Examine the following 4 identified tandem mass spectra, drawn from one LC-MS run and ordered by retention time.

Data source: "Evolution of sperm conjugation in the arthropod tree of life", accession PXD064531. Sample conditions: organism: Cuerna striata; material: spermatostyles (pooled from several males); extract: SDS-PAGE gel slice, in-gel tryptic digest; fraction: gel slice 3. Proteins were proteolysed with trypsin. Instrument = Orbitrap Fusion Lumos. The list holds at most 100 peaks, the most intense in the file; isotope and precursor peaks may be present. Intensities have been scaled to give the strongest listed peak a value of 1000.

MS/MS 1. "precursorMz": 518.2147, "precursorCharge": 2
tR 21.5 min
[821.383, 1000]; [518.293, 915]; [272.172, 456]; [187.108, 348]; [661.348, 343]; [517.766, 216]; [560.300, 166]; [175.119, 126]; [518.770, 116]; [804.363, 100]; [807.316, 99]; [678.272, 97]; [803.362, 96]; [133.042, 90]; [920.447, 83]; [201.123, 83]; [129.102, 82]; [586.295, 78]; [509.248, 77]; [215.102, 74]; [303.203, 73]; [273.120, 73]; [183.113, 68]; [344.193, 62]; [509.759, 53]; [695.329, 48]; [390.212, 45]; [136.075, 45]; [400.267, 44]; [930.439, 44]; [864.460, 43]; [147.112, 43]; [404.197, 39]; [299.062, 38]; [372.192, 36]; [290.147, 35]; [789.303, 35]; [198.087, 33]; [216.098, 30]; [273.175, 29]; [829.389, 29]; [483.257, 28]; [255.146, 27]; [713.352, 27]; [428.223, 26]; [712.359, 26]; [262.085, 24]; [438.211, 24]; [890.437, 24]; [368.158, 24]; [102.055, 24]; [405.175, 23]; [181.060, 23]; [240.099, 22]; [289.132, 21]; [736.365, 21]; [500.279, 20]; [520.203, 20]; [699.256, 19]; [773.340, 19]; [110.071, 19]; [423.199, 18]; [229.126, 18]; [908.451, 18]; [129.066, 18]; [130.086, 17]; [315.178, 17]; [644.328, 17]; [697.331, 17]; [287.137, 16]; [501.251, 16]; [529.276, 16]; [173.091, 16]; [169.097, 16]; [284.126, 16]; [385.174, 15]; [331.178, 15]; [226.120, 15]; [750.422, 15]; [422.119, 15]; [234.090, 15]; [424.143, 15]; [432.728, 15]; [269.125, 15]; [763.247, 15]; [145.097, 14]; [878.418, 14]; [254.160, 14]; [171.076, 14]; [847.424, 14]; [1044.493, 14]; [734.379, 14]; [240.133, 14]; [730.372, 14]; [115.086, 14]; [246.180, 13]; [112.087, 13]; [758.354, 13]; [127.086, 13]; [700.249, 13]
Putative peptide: EVEGTDDDR [high, 90%]
Precursor error: -0.4 ppm
Backbone bonds with an ion: 6 of 8
Peak identities:
m/z 102.055: a1
m/z 112.087: imm R-NH3
m/z 175.119: y1
m/z 201.123: a2
m/z 273.120: y2-NH3
m/z 290.147: y2
m/z 405.175: y3
m/z 520.203: y4
m/z 678.272: y6
m/z 789.303: y7-H2O
m/z 807.316: y7
Looks chimeric with: DVC(cam)TC(cam)KPR, charge 2, m/z 518.24; its peaks: b2 215.102, y2 272.172, y3 400.267, y4 560.300, y5 661.348, y6 821.383, y7 920.447

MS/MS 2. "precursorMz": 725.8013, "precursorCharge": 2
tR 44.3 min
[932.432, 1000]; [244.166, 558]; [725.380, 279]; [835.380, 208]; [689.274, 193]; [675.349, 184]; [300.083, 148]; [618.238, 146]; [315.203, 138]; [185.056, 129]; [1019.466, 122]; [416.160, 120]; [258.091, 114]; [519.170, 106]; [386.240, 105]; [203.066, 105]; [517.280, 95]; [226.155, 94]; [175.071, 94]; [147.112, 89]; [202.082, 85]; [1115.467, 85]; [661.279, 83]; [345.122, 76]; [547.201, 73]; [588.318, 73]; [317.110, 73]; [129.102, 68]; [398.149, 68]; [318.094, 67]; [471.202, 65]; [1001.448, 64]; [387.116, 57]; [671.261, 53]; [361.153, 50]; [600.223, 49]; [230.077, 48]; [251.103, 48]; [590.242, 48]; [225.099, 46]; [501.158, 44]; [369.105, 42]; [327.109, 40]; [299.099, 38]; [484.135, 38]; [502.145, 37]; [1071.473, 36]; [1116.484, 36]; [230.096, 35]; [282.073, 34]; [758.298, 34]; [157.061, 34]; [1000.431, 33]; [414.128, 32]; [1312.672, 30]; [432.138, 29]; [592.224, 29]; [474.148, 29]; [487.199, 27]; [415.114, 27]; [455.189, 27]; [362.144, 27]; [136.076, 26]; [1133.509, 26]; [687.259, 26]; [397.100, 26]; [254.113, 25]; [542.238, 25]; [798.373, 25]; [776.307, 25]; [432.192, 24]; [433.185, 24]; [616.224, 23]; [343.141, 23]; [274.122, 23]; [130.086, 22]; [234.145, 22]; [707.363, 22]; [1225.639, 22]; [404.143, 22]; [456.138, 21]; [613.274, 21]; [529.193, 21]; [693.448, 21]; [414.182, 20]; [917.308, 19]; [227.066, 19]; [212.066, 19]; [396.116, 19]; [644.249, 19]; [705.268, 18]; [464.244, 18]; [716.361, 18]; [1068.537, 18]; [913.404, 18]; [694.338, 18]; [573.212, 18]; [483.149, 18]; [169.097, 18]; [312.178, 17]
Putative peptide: DSDNSPC(cam)SAMAAPK [very high, 99%]
Precursor error: +1.1 ppm
Backbone bonds with an ion: 12 of 13
Peak identities:
m/z 129.102: y1-H2O
m/z 130.086: y1-NH3
m/z 147.112: y1
m/z 169.097: internal AP
m/z 175.071: a2
m/z 185.056: b2-H2O
m/z 202.082: internal NS
m/z 203.066: b2
m/z 226.155: y2-H2O
m/z 230.077: internal DN
m/z 230.096: internal PC(cam)-CO
m/z 244.166: y2
m/z 258.091: internal PC(cam)
m/z 274.122: internal AMA
m/z 299.099: internal SDN-H2O
m/z 300.083: b3-H2O
m/z 315.203: y3
m/z 317.110: internal SDN
m/z 318.094: b3
m/z 345.122: internal SPC(cam)
m/z 361.153: internal SAMA
m/z 386.240: y4
m/z 404.143: a4
m/z 414.128: b4-H2O
m/z 415.114: b4-NH3
m/z 416.160: internal PC(cam)SA
m/z 432.138: b4
m/z 501.158: b5-H2O
m/z 502.145: b5-NH3
m/z 517.280: y5
m/z 519.170: b5
m/z 547.201: internal PC(cam)SAM
m/z 588.318: y6
m/z 616.224: b6
m/z 618.238: internal PC(cam)SAMA
m/z 675.349: y7
m/z 835.380: y8
m/z 932.432: y9
m/z 1001.448: y10-H2O
m/z 1019.466: y10
m/z 1116.484: y11-NH3
m/z 1133.509: y11
Looks chimeric with: DYTASDLDEEHR, charge 2, m/z 725.81; its peaks: y2 312.178, y6 798.373, y7 913.404, y8 1000.431, y9 1071.473

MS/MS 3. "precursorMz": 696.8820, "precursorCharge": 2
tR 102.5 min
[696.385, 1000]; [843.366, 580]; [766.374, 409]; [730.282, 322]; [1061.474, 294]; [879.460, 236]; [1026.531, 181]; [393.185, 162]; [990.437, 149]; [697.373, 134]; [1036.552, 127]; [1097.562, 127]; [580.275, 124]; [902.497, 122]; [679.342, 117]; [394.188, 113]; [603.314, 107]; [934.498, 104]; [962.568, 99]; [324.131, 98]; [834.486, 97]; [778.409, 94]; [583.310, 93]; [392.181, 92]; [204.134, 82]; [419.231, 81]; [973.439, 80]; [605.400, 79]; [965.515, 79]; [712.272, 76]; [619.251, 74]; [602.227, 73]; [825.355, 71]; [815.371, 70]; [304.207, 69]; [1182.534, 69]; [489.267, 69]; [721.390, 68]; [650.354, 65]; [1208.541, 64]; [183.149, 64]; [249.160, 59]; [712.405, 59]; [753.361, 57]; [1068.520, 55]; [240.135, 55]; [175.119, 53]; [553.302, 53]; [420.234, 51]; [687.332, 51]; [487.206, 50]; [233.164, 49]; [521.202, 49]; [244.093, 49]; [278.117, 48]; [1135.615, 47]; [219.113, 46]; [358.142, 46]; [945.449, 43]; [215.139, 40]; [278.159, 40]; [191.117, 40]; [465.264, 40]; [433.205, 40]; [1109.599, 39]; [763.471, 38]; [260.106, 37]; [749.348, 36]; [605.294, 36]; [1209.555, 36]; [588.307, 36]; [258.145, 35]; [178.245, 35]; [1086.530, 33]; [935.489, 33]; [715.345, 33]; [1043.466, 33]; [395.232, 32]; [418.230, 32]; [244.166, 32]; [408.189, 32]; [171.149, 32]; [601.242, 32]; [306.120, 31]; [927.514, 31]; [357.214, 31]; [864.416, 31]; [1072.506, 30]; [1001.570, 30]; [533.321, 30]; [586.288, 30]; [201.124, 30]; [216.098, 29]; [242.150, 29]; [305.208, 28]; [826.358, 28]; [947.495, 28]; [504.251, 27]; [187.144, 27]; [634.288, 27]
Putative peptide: ASVVAMLAGADFIK [high, 90%]
Precursor error: +0.8 ppm
Backbone bonds with an ion: 5 of 13
Peak identities:
m/z 240.135: b3-H2O
m/z 258.145: b3
m/z 357.214: b4
m/z 650.354: y6
m/z 721.390: y7
m/z 947.495: y9-H2O
m/z 965.515: y9
m/z 1036.552: y10
m/z 1135.615: y11
Looks chimeric with: GMALNLEPDNVGVVVFGNDK, charge 3, m/z 696.69; its peaks: b3 260.106, y4 433.205, y5 580.275, y6 679.342, y7 778.409, y9 934.498

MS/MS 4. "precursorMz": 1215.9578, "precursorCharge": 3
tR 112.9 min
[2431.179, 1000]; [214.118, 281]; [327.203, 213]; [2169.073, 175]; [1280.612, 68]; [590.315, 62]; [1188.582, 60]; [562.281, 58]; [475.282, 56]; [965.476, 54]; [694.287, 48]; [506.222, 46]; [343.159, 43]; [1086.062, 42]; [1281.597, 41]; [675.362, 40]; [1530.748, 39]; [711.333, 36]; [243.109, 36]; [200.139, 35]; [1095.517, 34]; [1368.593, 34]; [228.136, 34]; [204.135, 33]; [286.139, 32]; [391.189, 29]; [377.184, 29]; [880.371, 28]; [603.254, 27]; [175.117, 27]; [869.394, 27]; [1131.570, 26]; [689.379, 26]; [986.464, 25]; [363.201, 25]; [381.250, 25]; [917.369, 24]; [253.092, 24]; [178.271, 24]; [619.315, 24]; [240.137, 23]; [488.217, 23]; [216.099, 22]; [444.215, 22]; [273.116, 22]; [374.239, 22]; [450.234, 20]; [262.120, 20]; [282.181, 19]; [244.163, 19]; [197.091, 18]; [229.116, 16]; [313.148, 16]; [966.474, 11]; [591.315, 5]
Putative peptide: VNLVYGGIDIVFNNAGILQDHIWEFEVDTNLK [high, 90%]
Precursor error: +0.0 ppm
Backbone bonds with an ion: 9 of 31
Peak identities:
m/z 197.091: b2-NH3
m/z 214.118: b2
m/z 243.109: internal NAG
m/z 286.139: internal GID
m/z 327.203: b3
m/z 343.159: internal GGID
m/z 374.239: y3
m/z 475.282: y4
m/z 590.315: y5
m/z 591.315: y5 isotope
m/z 689.379: y6
m/z 965.476: y8
m/z 966.474: y8 isotope
m/z 1280.612: y10
m/z 1530.748: y12